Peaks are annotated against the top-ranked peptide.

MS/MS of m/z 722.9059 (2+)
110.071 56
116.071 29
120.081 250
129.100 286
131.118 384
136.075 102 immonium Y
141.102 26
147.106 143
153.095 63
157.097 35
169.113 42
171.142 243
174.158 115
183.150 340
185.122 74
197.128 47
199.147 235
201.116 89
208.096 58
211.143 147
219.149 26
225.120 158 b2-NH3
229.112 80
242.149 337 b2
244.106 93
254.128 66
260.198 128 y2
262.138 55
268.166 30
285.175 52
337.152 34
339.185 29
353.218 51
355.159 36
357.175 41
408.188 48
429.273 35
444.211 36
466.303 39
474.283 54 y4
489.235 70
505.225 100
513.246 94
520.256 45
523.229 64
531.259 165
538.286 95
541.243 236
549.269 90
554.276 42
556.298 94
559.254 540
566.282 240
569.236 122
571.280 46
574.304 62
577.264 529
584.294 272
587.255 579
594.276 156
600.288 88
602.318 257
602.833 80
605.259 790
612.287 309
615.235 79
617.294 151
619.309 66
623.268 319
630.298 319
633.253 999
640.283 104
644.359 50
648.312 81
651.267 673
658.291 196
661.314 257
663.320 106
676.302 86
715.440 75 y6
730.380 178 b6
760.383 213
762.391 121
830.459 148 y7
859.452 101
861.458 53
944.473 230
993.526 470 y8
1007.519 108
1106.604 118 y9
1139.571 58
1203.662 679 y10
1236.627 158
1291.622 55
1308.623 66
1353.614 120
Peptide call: LQPIYDQLVDIK (confidence 0.99)
Modified residues: none | Error: -0.1 ppm | Share of listed intensity explained: 15% | Cleavages seen: 7 of 11 | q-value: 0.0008 | Observed mass: 1443.797 Da | Residues the ladder does not order: L1-Q2, Q7-L8, V9-D10, I11-K12

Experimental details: The protein sample was treated with trypsin for digestion.